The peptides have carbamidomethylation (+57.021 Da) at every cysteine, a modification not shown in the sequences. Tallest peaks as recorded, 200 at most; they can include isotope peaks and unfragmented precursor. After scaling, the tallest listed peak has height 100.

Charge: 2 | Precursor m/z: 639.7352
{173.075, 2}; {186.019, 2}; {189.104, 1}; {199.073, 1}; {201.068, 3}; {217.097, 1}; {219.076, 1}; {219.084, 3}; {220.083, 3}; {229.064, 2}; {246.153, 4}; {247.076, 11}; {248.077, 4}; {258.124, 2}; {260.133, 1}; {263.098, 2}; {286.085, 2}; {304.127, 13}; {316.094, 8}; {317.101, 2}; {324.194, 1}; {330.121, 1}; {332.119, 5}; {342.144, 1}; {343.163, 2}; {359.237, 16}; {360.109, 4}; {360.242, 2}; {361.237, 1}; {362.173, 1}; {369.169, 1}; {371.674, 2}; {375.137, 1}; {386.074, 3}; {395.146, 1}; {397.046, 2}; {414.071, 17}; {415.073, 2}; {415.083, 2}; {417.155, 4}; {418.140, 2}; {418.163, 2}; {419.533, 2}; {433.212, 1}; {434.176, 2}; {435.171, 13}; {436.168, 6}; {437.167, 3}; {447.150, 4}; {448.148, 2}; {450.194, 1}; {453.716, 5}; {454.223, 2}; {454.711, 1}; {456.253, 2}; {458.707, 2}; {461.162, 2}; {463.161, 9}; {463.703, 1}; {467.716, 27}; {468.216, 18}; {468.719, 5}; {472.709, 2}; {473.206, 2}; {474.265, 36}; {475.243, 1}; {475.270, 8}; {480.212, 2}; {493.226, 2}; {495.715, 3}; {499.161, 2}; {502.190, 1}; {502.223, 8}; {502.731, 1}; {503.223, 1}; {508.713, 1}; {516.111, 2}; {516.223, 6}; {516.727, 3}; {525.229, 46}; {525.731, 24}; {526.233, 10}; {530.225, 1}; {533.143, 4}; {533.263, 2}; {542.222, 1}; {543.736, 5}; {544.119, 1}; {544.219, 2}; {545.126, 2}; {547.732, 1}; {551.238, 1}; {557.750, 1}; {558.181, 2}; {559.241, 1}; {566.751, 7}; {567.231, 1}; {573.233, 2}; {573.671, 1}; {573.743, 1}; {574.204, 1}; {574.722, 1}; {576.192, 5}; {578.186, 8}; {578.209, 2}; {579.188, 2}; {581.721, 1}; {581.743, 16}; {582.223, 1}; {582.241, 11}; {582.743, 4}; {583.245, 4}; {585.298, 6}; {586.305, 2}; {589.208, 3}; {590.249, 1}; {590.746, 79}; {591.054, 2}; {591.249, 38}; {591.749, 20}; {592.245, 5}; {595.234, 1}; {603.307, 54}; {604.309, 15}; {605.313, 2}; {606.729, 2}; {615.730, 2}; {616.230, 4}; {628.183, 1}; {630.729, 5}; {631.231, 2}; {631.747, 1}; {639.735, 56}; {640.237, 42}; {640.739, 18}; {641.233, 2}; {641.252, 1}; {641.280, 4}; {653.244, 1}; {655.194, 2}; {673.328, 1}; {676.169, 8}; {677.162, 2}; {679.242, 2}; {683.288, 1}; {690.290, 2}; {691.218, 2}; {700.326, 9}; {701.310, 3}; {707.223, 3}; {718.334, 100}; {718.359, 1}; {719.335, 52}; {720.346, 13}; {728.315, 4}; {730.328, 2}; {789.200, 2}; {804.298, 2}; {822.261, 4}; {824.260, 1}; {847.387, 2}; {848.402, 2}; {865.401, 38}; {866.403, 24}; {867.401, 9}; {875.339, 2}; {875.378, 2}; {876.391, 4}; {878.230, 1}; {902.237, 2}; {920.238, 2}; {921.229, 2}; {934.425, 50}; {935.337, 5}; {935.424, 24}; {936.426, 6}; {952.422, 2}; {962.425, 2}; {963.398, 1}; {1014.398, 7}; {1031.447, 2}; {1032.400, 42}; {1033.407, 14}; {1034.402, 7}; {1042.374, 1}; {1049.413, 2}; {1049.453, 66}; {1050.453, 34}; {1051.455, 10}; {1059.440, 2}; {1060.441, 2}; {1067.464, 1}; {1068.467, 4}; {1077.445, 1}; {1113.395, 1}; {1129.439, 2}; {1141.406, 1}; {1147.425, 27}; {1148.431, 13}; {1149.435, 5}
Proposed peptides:
1. MDS[Phospho]FDEDLAR	0.99
PTMs: phosphorylation on S3
Calculated monoisotopic mass: 1277.4635 Da
Precursor mass error: -6.0 ppm
Share of listed intensity explained: 77%
Protein: Thyroid hormone receptor-associated protein 3 (THRAP3, Q9Y2W1)
Residues: 573-582
Stretches of unproven order: A9-R10
Labelled peaks:
ion	m/z
y(2)	246.15
y(3)	359.24
y(4)	474.27
y(5)	603.31
y(6)	718.33
y(7)	865.40
y(8)	1032.40
y(9)	1147.43
b(2)	247.08
b(3)	414.07
b(5)	676.17
b(7)	920.24
y(4)-18	456.25
y(5)-18	585.30
y(6)-18	700.33
y(6)-17	701.31
y(7)-18	847.39
y(8)-98	934.43
y(8)-98^2+	467.72
y(9)-98	1049.45
y(9)-98^2+	525.23
b(2)-18	229.06
b(3)-98	316.09
b(4)-98	463.16
b(5)-98	578.19
b(7)-98	822.26
b(8)-98	935.34
a(3)	386.07
precursor-98^2+	590.75
precursor-18^2+	630.73
precursor^2+	639.74
internal DS[Phospho]FD	545.13
b(2) isotope	248.08
y(3) isotope	360.24
b(3) isotope	415.07
y(8)-98^2+ isotope	468.22
y(8)-98^2+ 2nd isotope	468.72
y(4) isotope	475.27
y(9)-98^2+ isotope	525.73
y(9)-98^2+ 2nd isotope	526.23
b(5)-98 isotope	579.19
y(5)-18 isotope	586.31
precursor-98^2+ isotope	591.25
precursor-98^2+ 2nd isotope	591.75
precursor-98^2+ 3rd isotope	592.25
y(5) isotope	604.31
y(5) 2nd isotope	605.31
precursor-18^2+ isotope	631.23
precursor^2+ isotope	640.24
precursor^2+ 2nd isotope	640.74
y(6) isotope	719.34
y(7) isotope	866.40
y(7) 2nd isotope	867.40
y(8)-98 isotope	935.42
y(8)-98 2nd isotope	936.43
y(8) isotope	1033.41
y(8) 2nd isotope	1034.40
y(9)-98 isotope	1050.45
y(9)-98 2nd isotope	1051.46
y(9) isotope	1148.43
y(9) 2nd isotope	1149.44

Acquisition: The analysed material came from Homo sapiens. Enzymatic digestion was performed using trypsin. Data were collected on autoflex.